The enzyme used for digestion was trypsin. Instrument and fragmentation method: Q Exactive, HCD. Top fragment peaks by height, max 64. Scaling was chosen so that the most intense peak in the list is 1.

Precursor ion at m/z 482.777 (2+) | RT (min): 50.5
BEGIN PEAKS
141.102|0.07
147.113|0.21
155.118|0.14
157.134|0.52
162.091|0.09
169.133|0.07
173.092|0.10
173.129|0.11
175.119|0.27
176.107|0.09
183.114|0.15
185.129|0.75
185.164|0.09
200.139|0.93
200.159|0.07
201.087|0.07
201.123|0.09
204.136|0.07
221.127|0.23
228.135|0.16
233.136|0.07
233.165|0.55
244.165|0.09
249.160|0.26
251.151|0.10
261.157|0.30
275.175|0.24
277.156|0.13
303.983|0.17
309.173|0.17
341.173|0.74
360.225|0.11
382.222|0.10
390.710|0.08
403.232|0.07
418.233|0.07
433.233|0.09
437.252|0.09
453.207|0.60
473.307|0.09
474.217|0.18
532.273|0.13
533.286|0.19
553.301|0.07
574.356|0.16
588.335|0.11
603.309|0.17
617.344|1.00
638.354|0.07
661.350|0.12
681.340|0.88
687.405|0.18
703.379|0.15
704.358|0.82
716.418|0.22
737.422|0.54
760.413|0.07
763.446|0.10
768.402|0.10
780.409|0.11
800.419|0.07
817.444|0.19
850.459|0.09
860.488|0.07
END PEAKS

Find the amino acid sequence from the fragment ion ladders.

A neutral mass of 963.539 Da follows from the precursor at m/z 482.777 with charge 2+.

y series, C-terminal end first, starting from the mass of water plus a proton (19.018):
y1 147.113: +128.095 = K
y2 261.157: +114.044 = N
y3 360.225: +99.068 = V
y4 473.307: +113.082 = L/I
y5 574.356: +101.049 = T
y6 737.422: +163.066 = Y
Step from the final y ion to the whole peptide (MH+): 227.12 = a gap that may be A + R, or L/I + N, or Q + V (this step gives no order)

Reading, N- to C-terminus: <gap 227.12>YTLVNK (unresolved stretches are given as masses). Mass does not tell L from I, so L stands for either.

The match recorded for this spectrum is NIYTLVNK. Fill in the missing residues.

227.12: NI, 227.127 by calculation
Peptide mass: 963.539 Da (calculated).

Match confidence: 99%
Explained peaks: 147.113 [y1]; 261.157 [y2]; 360.225 [y3]; 473.307 [y4]; 574.356 [y5]; 737.422 [y6]; 228.135 [b2]; 200.139 [a2]